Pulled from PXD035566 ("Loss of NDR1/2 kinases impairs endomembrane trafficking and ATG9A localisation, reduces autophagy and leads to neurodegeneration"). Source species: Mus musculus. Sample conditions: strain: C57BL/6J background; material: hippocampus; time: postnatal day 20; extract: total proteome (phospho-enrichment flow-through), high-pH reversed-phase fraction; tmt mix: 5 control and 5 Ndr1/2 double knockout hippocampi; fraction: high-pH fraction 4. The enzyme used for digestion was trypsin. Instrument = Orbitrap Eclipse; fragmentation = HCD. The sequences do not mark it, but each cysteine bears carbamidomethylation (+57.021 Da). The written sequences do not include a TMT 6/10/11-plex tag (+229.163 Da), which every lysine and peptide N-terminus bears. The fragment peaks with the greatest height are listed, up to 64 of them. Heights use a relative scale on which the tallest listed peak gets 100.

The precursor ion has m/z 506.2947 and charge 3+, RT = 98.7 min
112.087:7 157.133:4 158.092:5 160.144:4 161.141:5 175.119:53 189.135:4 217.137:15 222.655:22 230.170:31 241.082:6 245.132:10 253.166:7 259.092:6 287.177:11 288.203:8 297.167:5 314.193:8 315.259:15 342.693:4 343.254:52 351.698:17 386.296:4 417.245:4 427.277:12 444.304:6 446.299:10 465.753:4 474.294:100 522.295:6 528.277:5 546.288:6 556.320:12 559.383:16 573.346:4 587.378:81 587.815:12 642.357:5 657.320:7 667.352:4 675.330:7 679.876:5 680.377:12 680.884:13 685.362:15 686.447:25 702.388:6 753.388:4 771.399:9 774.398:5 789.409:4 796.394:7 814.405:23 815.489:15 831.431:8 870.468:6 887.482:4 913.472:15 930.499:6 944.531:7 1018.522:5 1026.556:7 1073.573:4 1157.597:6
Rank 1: LMLVEEELRR
Estimated confidence: 99%
Molecular formula: C63[13C]4H118N17[15N]O19S; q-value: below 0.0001; Protein's organism: Mus musculus; Precursor neutral mass: 1515.862 Da; Residues the ladder does not order: L8-R9
Fragment assignments:
112.087 7 immonium R-NH3
157.133 4 n/a
158.092 5 y1-NH3
160.144 4 n/a
161.141 5 n/a
175.119 53 y1
189.135 4 n/a
217.137 15 int(ML-CO)
222.655 22 y3++
230.170 31 cleaved tag
241.082 6 int(EE-H2O)
245.132 10 int(ML)
253.166 7 n/a
259.092 6 int(EE)
287.177 11 y4++
288.203 8 n/a
297.167 5 n/a
314.193 8 y2-NH3
315.259 15 a1
342.693 4 y5-H2O++
343.254 52 b1
351.698 17 y5++
386.296 4 n/a
417.245 4 n/a
427.277 12 y3-NH3
444.304 6 y3
446.299 10 a2
465.753 4 y7++
474.294 100 b2
522.295 6 y8++
528.277 5 int(EELR)
546.288 6 n/a
556.320 12 y4-NH3
559.383 16 a3
573.346 4 y4
587.378 81 b3
587.815 12 y9++
642.357 5 n/a
657.320 7 n/a
667.352 4 n/a
675.330 7 n/a
679.876 5 n/a
680.377 12 n/a
680.884 13 n/a
685.362 15 y5-NH3
686.447 25 b4
702.388 6 y5
753.388 4 n/a
771.399 9 n/a
774.398 5 n/a
789.409 4 n/a
796.394 7 n/a
814.405 23 y6-NH3
815.489 15 b5
831.431 8 y6
870.468 6 n/a
887.482 4 n/a
913.472 15 y7-NH3
930.499 6 y7
944.531 7 b6
1018.522 5 n/a
1026.556 7 y8-NH3
1073.573 4 b7
1157.597 6 y9-NH3